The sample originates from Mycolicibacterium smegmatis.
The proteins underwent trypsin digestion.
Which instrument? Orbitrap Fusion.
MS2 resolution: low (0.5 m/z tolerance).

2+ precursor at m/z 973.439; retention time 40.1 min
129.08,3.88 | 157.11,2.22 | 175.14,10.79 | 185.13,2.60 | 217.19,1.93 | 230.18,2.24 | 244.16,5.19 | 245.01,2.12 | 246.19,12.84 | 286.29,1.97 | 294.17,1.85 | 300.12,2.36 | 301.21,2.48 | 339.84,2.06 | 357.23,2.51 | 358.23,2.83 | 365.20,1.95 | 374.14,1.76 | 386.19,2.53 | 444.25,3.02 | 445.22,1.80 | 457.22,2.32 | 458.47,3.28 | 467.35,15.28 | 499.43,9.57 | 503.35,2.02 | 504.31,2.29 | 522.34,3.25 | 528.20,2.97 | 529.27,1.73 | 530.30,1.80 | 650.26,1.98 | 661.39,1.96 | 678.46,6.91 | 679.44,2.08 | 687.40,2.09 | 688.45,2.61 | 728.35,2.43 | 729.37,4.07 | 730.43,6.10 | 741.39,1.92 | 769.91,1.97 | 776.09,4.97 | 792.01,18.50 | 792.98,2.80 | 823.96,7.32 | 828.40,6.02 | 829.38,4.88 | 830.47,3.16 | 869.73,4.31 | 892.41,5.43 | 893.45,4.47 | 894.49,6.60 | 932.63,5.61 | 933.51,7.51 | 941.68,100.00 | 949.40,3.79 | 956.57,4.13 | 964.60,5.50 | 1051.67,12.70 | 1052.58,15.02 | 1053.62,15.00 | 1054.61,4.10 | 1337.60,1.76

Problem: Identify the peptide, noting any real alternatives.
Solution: IADTGTQFDGM[Oxidation]DRFEAR - 99%

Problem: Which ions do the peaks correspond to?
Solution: 175.14 is y1; 246.19 is y2; 522.34 is y4; 678.46 is y5; 499.43 is y8++; 823.96 is y14++; 185.13 is b2; 300.12 is b3; 687.40 is b7; 949.40 is b9; 357.23 is y3-H2O; 358.23 is y3-NH3; 504.31 is y4-H2O; 964.60 is precursor-H2O++; 679.44 is y5 iso1

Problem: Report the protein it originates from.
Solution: Valine--tRNA ligase (valS, I7G5N8), residues 312 to 328.

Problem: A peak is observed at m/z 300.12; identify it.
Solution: m/z 300.12: b3, the first 3 residues (IAD), charge 1+.